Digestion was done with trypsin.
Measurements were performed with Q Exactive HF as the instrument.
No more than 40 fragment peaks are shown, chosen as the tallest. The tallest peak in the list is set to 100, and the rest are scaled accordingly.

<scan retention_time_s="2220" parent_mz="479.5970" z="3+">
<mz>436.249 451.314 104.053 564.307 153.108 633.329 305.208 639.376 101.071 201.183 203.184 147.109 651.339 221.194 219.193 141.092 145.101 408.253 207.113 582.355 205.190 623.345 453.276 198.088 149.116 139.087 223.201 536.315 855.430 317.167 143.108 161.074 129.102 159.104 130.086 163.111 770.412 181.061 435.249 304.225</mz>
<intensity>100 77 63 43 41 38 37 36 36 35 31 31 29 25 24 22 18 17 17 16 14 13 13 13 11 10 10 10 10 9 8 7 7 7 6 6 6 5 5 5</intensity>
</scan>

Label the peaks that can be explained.
451.314 [y1 +K(+304.21)]; 582.355 [y2 +M]; 639.376 [y3 +G]; 436.249 [b1 +(+304.21)-M]; 564.307 [b2 +Q]; 651.339 [b3 +S]; 855.430 [b5 +FG]; 633.329 [b3-H2O]; 408.253 [a1]; 536.315 [a2]; 623.345 [a3]; 101.071 [Imm-Q]; 104.053 [Imm-M]; 305.208 [whole tag]

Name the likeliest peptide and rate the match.
(+304.21)-MQSFGMK(+304.21)
Confidence in the match: very high, 99%

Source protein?
D-3-phosphoglycerate dehydrogenase (A0A8C2QR59), residues 164 to 170; number of other genes with the same peptide: 5.

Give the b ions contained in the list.
b1, b2, b3 and b5.

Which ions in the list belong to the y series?
y1, y2 and y3.

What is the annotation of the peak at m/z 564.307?
That's b2 at m/z 564.307, in other words the first 2 residues (MQ), charge 1+.